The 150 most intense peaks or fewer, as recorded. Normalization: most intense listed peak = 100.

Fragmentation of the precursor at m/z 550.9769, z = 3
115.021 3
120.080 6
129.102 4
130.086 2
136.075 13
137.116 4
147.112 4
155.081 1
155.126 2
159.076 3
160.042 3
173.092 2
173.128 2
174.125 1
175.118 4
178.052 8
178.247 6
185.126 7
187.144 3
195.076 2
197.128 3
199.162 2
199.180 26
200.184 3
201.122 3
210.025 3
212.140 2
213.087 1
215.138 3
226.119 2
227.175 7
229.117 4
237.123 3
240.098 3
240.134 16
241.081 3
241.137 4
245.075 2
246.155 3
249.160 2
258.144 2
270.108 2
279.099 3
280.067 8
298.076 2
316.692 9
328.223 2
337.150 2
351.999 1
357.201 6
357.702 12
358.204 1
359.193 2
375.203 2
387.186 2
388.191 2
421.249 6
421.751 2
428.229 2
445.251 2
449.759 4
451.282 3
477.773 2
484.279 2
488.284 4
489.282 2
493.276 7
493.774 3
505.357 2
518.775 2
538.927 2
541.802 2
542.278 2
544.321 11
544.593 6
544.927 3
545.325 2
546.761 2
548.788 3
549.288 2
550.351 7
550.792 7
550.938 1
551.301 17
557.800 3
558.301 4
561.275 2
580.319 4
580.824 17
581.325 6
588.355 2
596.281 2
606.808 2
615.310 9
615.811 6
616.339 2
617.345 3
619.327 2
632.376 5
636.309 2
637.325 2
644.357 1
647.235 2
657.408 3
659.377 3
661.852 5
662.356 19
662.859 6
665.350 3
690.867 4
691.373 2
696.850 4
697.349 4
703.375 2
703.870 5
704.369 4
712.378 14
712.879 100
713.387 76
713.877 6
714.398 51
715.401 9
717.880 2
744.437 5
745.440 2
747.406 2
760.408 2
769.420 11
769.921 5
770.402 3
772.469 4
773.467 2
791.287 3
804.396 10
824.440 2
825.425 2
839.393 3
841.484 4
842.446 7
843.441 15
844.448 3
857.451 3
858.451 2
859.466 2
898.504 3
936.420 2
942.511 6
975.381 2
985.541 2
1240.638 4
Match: LITYGSDR[Label:13C(6)15N(4)]TEALK[Label:13C(6)15N(2)]R[Label:13C(6)15N(4)] (moderate, 80%)
Precursor neutral mass: 1649.909 Da
Fragment ions: 712.879 (y12++), 713.387 (y12++ iso1), 199.180 (a2+), 662.356 (y11++), 580.824 (y10++), 136.075 (imm Y), 769.420 (y13++), 227.175 (b2+), 185.126 (y1+), 581.325 (y10++ iso1), 662.859 (y11++ iso1), 769.921 (y13++ iso1), 703.870 (y12-H2O++), 704.369 (y12-H2O++ iso1), 451.282 (y7++), 200.184 (a2+ iso1), 328.223 (b3+), 760.408 (y13-H2O++), 505.357 (y4+)

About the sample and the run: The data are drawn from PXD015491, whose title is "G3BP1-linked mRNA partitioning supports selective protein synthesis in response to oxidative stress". Species of origin: Homo sapiens. Sample conditions: strain: PC-3; material: cells; extract: streptavidin pull-down of APEX-biotinylated proteins; silac mix: light empty-vector APEX control and heavy APEX-G3BP1. Protease used: trypsin. Instrument: Orbitrap Fusion Lumos (fragmentation by HCD).